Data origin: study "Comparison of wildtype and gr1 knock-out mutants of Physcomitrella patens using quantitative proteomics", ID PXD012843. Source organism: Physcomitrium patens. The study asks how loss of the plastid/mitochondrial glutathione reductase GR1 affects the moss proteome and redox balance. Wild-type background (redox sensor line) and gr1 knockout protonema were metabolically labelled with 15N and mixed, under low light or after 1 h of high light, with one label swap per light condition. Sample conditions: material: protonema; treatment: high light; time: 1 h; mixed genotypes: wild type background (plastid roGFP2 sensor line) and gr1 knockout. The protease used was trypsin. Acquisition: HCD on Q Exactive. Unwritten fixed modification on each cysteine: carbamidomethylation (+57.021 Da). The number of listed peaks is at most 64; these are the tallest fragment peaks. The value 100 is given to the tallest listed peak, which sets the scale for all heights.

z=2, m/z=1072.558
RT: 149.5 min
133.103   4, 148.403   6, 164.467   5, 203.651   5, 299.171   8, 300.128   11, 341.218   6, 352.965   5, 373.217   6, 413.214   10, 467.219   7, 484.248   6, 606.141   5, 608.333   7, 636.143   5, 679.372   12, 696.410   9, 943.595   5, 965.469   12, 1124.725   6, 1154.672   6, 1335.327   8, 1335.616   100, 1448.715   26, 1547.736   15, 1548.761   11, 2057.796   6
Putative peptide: AINGQLVLPTGDGTAEFSTPR (0.90)
PTMs: none
Intensity explained: 68%
Bonds covered: 6 of 20
Organism: Physcomitrium patens
Measured neutral mass: 2143.101 Da
Residues the ladder does not order: A1-N3, G4-Q5, L6-V7, P9-D12, G13-S18, T19-R21
Marked peaks: 299.171 [b3]; 300.128 [NGQ internal]; 341.218 [QLV internal]; 373.217 [y3]; 413.214 [INGQ internal]; 467.219 [b5-NH3]; 484.248 [b5]; 679.372 [b7-NH3]; 696.410 [b7]; 965.469 [y9]; 1335.616 [y13]; 1448.715 [y14]